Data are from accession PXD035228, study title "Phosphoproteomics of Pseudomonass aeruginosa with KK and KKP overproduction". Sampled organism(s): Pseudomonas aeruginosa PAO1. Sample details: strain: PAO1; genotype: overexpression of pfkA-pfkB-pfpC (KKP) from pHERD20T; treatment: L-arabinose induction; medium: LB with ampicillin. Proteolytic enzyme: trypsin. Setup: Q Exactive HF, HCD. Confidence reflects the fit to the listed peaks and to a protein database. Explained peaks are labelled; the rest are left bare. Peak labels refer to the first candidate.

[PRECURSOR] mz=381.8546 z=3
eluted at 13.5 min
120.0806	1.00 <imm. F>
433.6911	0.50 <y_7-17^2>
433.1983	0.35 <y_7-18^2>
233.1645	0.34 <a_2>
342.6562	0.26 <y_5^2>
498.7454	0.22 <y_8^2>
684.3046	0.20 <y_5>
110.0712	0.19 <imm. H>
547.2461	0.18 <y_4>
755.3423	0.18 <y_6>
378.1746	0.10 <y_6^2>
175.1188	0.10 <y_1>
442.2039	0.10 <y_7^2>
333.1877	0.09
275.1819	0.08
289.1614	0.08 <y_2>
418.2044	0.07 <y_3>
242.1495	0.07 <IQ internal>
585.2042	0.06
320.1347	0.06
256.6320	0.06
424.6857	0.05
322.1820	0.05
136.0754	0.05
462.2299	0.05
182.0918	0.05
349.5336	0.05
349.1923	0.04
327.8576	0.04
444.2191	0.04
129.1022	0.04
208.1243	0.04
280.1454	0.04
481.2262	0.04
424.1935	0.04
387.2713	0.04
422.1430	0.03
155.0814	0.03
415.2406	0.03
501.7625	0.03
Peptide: FIQAHEENR, probability 99%
PTMs: none | Matched intensity: 77% | Backbone bonds with an ion: 8 of 8 | Neutral mass: 1142.542 Da | Stretches of unproven order: none